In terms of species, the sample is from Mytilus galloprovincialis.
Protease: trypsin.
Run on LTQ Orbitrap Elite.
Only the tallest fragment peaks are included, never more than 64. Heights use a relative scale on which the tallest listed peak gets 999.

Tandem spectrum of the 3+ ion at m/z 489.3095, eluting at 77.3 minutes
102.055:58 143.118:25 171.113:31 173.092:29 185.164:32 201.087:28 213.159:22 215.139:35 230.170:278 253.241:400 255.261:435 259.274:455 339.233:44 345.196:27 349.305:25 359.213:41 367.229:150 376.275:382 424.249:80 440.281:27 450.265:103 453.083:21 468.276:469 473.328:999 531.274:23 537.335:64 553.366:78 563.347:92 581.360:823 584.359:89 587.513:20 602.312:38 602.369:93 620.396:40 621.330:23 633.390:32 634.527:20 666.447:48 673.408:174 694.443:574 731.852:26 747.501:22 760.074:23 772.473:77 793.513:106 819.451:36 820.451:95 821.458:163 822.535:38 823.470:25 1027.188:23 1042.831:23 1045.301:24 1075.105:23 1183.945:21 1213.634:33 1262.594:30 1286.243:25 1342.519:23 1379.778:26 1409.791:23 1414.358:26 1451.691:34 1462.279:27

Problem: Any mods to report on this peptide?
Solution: Yep: a TMT 6/10/11-plex tag on the N-terminus and a TMT 6/10/11-plex tag on K9.

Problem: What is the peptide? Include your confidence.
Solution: {"(+229.16)-HTLIVAEPK(+229.16)": 0.99}

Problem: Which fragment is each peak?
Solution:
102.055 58 E immonium
143.118 25 internal-VA-CO
171.113 31 internal-VA
173.092 29 internal-AE-CO
185.164 32 internal-IV-CO
201.087 28 internal-AE
213.159 22 internal-IV
215.139 35 internal-TL
230.170 278 cleaved tag
253.241 400 unassigned
255.261 435 unassigned
259.274 455 unassigned
339.233 44 a1
345.196 27 unassigned
349.305 25 unassigned
359.213 41 unassigned
367.229 150 b1
376.275 382 y1
424.249 80 unassigned
440.281 27 a2
450.265 103 b2-H2O
453.083 21 unassigned
468.276 469 b2
473.328 999 y2
531.274 23 unassigned
537.335 64 unassigned
553.366 78 a3
563.347 92 b3-H2O
581.360 823 b3
584.359 89 y3-H2O
587.513 20 unassigned
602.312 38 unassigned
602.369 93 y3
620.396 40 unassigned
621.330 23 unassigned
633.390 32 unassigned
634.527 20 unassigned
666.447 48 a4
673.408 174 y4
694.443 574 b4
731.852 26 unassigned
747.501 22 unassigned
760.074 23 unassigned
772.473 77 y5
793.513 106 b5
819.451 36 unassigned
820.451 95 unassigned
821.458 163 unassigned
822.535 38 unassigned
823.470 25 unassigned
1027.188 23 unassigned
1042.831 23 unassigned
1045.301 24 unassigned
1075.105 23 unassigned
1183.945 21 unassigned
1213.634 33 unassigned
1262.594 30 unassigned
1286.243 25 unassigned
1342.519 23 unassigned
1379.778 26 unassigned
1409.791 23 unassigned
1414.358 26 unassigned
1451.691 34 unassigned
1462.279 27 unassigned

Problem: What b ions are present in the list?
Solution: b1, b2, b3, b4 and b5.

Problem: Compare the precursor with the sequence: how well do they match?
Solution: m/z calculated: 489.3096. Resulting error: -0.2 ppm.

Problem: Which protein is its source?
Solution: Dolichyl-diphosphooligosaccharide--protein glycosyltransferase 48 kDa subunit (MGAL_10B064846, A0A8B6EYM9), residues 150 to 158; number of other genes with the same peptide: 1.